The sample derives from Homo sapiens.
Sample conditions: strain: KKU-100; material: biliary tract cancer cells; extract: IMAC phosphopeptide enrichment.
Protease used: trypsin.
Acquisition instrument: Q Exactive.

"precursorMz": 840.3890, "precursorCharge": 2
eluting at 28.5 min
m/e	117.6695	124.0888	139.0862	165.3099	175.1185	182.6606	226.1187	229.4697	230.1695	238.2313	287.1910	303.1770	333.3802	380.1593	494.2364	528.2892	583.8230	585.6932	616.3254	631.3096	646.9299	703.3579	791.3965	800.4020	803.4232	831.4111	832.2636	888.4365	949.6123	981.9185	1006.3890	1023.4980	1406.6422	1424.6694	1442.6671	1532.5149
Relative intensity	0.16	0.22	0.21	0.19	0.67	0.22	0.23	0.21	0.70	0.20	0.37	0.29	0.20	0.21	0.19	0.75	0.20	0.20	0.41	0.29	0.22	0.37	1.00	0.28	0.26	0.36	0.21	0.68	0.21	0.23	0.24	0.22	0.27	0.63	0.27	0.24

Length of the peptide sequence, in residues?
15 residues.

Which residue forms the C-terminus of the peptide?
Arginine, R.

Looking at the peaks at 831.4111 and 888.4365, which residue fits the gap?
Gap of 57.0254 observed, consistent with residue mass 57.0215 for glycine (G).

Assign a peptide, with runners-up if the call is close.
[TMT6plex]-GGSQGSQGPS[Phospho]PQGAR 99%

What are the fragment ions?
- 175.1185: y1
- 226.1187: PQ internal
- 230.1695: cleaved tag
- 287.1910: b1
- 303.1770: y3
- 528.2892: y5
- 616.3254: b5
- 703.3579: b6
- 791.3965: precursor-H3PO4 2+
- 803.4232: a7
- 831.4111: b7
- 888.4365: b8
- 1023.4980: y11-H3PO4

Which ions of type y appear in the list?
y1, y3 and y5.

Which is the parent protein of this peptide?
Non-structural maintenance of chromosomes element 3 homolog (NSMCE3, Q96MG7), residues 55 to 69.

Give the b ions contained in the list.
b1, b5, b6, b7 and b8.